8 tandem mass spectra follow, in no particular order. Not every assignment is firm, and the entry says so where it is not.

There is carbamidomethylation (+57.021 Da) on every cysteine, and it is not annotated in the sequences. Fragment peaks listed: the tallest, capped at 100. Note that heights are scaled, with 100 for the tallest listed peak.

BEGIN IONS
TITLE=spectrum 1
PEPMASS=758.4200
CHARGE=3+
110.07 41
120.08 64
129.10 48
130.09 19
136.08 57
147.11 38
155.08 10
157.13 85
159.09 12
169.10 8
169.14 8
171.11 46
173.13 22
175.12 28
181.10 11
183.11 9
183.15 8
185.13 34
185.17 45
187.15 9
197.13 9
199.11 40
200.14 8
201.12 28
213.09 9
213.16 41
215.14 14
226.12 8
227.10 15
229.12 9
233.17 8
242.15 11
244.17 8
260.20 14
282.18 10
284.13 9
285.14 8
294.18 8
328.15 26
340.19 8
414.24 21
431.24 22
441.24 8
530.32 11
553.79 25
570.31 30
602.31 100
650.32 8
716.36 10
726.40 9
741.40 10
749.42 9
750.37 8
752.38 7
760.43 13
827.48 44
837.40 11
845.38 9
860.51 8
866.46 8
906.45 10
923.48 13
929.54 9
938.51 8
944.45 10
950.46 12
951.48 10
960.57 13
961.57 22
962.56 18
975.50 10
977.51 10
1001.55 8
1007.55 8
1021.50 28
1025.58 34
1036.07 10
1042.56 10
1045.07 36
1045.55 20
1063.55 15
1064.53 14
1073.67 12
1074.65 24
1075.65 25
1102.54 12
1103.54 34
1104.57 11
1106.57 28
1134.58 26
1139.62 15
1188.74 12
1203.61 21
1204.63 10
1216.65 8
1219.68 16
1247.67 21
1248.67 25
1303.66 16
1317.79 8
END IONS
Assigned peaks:
y1 147.11
y2 294.18
y3 431.24
y4 530.32
y7 827.48
y7(2+) 414.24
y9 1025.58
b2 185.13
b7 750.37
b9 1021.50
b10 1134.58
b11 1247.67
y1-H2O 129.10
y1-NH3 130.09
y9-H2O 1007.55
y18-NH3(2+) 1036.07
a2 157.13
a3 244.17
a11 1219.68
imm(H) 110.07
imm(F) 120.08
b11 M+1 1248.67
Putative IDs:
- AISTTFERDILPTPTVVHFK via the M+1 peak | 99%
Molecular formula: C105H166N26O30
Theoretical neutral mass: 2271.2263 Da
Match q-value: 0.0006
Measured neutral mass: 2272.238 Da (M+1 peak)

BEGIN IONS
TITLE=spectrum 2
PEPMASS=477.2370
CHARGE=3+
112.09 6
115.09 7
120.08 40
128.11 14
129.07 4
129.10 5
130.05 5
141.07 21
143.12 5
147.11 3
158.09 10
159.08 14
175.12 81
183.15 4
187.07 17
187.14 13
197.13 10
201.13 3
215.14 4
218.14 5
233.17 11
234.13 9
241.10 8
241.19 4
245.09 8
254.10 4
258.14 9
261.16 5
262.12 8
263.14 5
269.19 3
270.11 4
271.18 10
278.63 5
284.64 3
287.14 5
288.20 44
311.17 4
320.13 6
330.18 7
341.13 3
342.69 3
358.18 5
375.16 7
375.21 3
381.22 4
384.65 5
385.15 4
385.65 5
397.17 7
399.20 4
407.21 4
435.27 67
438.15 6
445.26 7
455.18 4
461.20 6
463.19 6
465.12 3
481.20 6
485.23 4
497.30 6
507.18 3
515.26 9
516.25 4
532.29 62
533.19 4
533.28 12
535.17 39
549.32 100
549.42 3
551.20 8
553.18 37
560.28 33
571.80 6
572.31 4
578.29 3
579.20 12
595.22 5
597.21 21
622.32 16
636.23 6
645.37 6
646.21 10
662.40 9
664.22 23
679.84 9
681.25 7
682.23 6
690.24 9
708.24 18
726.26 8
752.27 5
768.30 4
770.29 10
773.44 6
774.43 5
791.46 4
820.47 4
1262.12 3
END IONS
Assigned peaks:
y1 175.12
y2 288.20
y3 435.27
y3(2+) 218.14
y4 549.32
y5 662.40
y6(2+) 407.21
y8(2+) 515.26
y9(2+) 571.80
y10(2+) 622.32
y11(2+) 679.84
b2 187.07
b7 768.30
y1-NH3 158.09
y2-NH3 271.18
y4-NH3 532.29
y5-NH3 645.37
b3-H2O 270.11
a2 159.08
internal TL-CO 187.14
internal TL-H2O 197.13
internal TL 215.14
internal FL-CO 233.17
internal NF-CO 234.13
internal FL 261.16
internal NF 262.12
imm(R-NH3) 112.09
imm(F) 120.08
Putative IDs:
- ADTLTDEINFLR with a sodium ion in place of a proton (+21.982 Da) (unlocalised) | 90%
Measured neutral mass: 1428.689 Da

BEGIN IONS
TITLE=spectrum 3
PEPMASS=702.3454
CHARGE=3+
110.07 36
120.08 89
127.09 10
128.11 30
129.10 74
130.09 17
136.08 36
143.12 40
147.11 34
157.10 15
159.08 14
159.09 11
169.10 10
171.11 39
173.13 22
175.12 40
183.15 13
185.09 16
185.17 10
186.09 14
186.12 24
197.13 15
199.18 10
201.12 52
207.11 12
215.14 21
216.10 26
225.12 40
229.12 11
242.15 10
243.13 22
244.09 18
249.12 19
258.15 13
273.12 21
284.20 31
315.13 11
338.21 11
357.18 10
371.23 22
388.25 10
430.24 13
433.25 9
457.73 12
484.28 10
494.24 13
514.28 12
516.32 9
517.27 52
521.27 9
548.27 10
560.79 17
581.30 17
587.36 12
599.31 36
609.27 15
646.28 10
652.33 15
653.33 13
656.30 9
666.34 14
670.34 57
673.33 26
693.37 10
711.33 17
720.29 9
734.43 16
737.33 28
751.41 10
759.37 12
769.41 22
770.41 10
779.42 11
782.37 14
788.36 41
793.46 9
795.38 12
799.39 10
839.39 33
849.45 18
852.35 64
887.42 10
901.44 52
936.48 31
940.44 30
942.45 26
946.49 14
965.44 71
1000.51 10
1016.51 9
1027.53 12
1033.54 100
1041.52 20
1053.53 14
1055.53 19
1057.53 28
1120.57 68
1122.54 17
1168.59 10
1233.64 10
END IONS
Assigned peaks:
y1 175.12
y4 494.24
y5 609.27
y6 737.33
y7 852.35
y8 965.44
b2 243.13
b4 484.28
b5 599.31
b6 670.34
b7 769.41
b10 1041.52
y4-CH4SO 430.24
y6-CH4SO 673.33
y6-NH3 720.29
y7-CH4SO 788.36
y8-CH4SO 901.44
y9-CH4SO 1000.51
y10-CH4SO 1057.53
b2-H2O 225.12
b3-H2O 338.21
b5-H2O 581.30
b6-H2O 652.33
b6-NH3 653.33
b7-H2O 751.41
a1 128.11
a2 215.14
internal AVS 258.15
internal SQG 273.12
internal QDA 315.13
internal LQD 357.18
Putative IDs:
- [Acetyl]-LSLQDAVSQGVIDQDM[Oxidation]ATR | 80%
Measured neutral mass: 2104.014 Da

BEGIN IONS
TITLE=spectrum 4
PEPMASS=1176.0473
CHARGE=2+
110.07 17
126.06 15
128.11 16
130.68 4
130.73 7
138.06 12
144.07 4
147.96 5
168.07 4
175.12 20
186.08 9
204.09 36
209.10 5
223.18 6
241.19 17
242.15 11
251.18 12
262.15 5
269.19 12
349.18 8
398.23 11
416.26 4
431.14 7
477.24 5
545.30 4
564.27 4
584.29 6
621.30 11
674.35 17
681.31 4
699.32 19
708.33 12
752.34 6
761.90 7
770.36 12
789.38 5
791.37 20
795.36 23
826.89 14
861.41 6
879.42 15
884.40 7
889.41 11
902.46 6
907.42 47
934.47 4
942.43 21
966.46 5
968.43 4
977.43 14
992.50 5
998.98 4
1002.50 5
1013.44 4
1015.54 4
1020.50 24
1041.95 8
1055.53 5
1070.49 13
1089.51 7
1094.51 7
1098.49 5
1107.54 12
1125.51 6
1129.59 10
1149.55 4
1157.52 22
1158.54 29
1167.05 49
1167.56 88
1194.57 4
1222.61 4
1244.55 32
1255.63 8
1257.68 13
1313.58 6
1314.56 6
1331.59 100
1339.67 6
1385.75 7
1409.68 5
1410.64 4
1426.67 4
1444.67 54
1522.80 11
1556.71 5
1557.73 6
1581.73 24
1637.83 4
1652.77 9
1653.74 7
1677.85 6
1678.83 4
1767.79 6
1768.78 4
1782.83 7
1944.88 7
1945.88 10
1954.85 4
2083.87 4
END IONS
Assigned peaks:
y1 175.12
y2 262.15
y3 349.18
y4 477.24
y5 564.27
y6 621.30
y7 708.33
y8 795.36
y9 942.43
y10 1070.49
y11 1157.52
y12 1244.55
y13 1331.59
y14 1444.67
y15 1581.73
y15(2+) 791.37
y16 1652.77
y16(2+) 826.89
y17 1767.79
y17(2+) 884.40
y19(2+) 977.43
y20(2+) 1041.95
y21(2+) 1098.49
b2 269.19
b3 398.23
b5 584.29
b6 699.32
b7 770.36
b8 907.42
b9 1020.50
b10 1107.54
b11 1194.57
b14 1556.71
y13-H2O 1313.58
y13-NH3 1314.56
y14-H2O 1426.67
y19-H2O(2+) 968.43
b2-H2O 251.18
b6-H2O 681.31
b7-H2O 752.34
b8-H2O 889.41
b9-H2O 1002.50
b10-H2O 1089.51
a1 128.11
a2 241.19
a8 879.42
a9 992.50
internal AH 209.10
internal EGED 431.14
imm(H) 110.07
Putative IDs:
- [Acetyl]-LLEGEDAHLSSSQFSSGSQSSR | 80%
Measured neutral mass: 2350.080 Da

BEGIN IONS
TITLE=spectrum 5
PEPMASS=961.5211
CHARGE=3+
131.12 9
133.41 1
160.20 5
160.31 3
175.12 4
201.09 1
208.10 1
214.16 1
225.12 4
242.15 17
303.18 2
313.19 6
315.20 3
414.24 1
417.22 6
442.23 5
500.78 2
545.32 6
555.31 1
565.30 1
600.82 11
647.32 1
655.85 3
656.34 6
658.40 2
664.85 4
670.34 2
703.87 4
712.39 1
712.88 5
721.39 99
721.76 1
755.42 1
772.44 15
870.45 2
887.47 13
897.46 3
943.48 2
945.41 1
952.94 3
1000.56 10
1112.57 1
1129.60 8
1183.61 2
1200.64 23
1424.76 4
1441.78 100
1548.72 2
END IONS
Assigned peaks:
y1 175.12
b12(2+) 656.34
b13 1424.76
b13(2+) 712.88
b16(2+) 870.45
b2-H2O 225.12
b13-H2O(2+) 703.87
Putative IDs:
- ELALRIAQSEAELISDEAQADLALRR via the M+1 peak | 60%
Measured neutral mass: 2881.541 Da (M+1 peak)

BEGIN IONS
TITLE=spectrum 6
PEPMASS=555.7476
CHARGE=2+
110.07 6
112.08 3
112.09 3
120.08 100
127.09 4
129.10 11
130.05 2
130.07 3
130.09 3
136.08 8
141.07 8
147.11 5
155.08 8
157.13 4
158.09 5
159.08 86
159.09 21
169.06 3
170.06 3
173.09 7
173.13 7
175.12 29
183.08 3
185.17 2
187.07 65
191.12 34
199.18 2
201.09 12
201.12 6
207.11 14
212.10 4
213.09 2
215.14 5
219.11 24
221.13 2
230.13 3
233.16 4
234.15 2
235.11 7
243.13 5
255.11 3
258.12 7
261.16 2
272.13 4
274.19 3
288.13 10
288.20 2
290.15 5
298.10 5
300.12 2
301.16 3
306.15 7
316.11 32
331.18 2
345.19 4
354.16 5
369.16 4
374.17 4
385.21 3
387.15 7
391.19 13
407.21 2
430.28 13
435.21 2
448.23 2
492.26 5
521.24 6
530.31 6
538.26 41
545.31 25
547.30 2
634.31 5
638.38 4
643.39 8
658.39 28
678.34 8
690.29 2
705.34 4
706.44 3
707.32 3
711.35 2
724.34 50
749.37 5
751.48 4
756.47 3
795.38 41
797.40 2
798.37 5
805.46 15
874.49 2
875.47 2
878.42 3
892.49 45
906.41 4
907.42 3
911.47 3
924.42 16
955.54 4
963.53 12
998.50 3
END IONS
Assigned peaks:
y1 175.12
y2 290.15
y3 391.19
y4 538.26
y5 724.34
y6 795.38
y7 924.42
b2 187.07
b3 316.11
b4 387.15
y1-NH3 158.09
y3-NH3 374.17
y4-NH3 521.24
y5-NH3 707.32
y5-NH3(2+) 354.16
y7-H2O 906.41
b2-H2O 169.06
b3-H2O 298.10
a2 159.08
internal AE-CO 173.09
internal AE-H2O 183.08
internal AE 201.09
internal AW-CO 230.13
internal AW 258.12
internal AEA 272.13
imm(R-NH3) 112.09
imm(F) 120.08
imm(W) 159.09
Putative IDs:
- DAEAWFTS[Formyl]R | 90%
Molecular formula: C49H67N13O17
Theoretical neutral mass: 1109.4778 Da
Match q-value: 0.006
Measured neutral mass: 1109.481 Da

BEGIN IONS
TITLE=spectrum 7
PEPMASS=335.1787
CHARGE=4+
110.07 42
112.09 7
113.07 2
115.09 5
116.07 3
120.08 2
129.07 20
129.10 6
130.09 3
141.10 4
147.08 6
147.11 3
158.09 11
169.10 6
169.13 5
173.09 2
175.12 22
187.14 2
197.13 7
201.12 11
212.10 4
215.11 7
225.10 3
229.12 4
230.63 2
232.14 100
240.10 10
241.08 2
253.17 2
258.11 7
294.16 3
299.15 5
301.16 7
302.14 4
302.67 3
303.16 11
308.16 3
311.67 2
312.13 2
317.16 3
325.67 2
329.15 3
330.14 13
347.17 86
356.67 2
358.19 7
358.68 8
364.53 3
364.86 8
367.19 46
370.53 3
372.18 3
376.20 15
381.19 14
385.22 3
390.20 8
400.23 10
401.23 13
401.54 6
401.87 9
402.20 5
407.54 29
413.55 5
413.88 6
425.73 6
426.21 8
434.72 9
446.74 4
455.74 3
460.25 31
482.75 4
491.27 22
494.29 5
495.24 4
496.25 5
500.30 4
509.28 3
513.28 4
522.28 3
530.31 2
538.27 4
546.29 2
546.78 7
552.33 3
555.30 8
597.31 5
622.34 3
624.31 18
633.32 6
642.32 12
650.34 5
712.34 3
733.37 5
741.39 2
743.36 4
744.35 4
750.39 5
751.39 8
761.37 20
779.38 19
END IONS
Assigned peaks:
y1 175.12
y2 232.14
y3 347.17
y4 460.25
y4(2+) 230.63
y5 597.31
y6 712.34
y6(2+) 356.67
y7(2+) 434.72
y8(2+) 491.27
y9(2+) 555.30
y9(3+) 370.53
y10(3+) 413.55
b2 229.12
b6 741.39
y1-NH3 158.09
y2-NH3 215.11
y3-NH3 330.14
y7-NH3(2+) 426.21
y8-NH3(2+) 482.75
y9-H2O(2+) 546.29
y9-NH3(2+) 546.78
a2 201.12
internal IRD 385.22
internal QIRD 513.28
internal IRDH 522.28
imm(H) 110.07
imm(R-NH3) 112.09
y10(3+) M+1 413.88
Putative IDs:
- VEQIRDHIN[Deamidated]GR | 99%
Molecular formula: C55H92N20O19
Theoretical neutral mass: 1336.6848 Da
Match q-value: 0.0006
Measured neutral mass: 1336.686 Da

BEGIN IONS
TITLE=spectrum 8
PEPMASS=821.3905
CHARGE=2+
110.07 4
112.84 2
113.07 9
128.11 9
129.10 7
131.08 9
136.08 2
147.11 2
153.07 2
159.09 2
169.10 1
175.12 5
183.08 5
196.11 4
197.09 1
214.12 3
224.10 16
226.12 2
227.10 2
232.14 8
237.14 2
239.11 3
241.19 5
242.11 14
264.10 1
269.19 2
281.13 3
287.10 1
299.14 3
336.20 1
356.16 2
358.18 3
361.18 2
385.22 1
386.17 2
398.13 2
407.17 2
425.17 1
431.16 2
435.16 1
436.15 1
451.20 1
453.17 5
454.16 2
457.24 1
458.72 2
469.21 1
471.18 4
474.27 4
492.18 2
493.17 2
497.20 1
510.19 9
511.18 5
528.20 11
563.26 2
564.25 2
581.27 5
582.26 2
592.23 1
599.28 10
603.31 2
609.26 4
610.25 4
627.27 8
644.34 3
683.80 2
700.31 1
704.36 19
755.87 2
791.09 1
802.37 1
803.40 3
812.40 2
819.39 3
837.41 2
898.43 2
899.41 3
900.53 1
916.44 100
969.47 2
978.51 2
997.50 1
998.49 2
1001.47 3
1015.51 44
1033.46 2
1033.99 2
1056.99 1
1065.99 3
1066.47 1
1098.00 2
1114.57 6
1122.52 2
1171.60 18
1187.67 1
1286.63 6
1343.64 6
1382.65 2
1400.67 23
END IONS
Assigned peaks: no assignments
Putative IDs: unassigned
Measured neutral mass: 1640.766 Da

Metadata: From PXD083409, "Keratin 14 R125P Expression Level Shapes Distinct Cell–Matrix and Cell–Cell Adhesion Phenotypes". Taxon: Homo sapiens. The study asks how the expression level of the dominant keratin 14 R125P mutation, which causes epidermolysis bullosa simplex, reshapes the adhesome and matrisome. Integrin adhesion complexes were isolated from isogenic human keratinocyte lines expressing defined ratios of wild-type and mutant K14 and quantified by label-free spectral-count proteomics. Sample conditions: material: integrin adhesion complexes from keratinocytes; time: 72 h culture; extract: DTBP-crosslinked integrin adhesion complex isolation, in-gel trypsin digestion. Digested with trypsin. The instrument used was Q Exactive HF.